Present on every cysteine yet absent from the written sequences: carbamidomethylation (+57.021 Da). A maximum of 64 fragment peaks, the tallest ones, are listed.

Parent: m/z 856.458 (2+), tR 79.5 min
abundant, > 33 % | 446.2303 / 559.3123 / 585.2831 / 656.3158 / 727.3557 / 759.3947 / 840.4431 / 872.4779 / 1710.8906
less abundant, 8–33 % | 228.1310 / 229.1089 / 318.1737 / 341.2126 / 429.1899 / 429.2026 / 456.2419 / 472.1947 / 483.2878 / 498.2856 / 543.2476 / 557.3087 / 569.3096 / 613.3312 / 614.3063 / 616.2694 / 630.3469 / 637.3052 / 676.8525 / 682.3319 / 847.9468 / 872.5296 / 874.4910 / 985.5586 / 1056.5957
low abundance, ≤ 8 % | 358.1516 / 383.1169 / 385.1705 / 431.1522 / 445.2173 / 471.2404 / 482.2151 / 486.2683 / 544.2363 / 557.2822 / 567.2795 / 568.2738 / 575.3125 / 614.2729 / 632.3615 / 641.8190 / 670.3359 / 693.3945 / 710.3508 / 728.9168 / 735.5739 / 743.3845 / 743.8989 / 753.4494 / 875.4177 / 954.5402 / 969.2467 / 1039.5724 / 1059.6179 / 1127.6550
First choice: GGIIDEAALIEALQNGK (99%)
Modifications: none | Calculated mass: 1710.9152 Da | Matched intensity: 57% | Backbone bonds with an ion: 12 of 16 | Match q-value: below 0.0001 | Neutral mass: 1710.901 Da | Order not shown by the fragments: G1-I3, N15-K17
Identified fragments:
759.39	y7
840.44	b9
727.36	b8
656.32	b7
872.48	y8
446.23	y4
559.31	y5
585.28	b6
630.35	y6
985.56	y9
1056.60	y10
847.95	precursor-NH3^2+
318.17	y3
341.21	b4
429.20	y4-NH3
228.13	b3
456.24	b5
613.33	y6-NH3
471.24	internal IIDE
1039.57	y10-NH3
567.28	b6-H2O

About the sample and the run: Digestion enzyme: trypsin.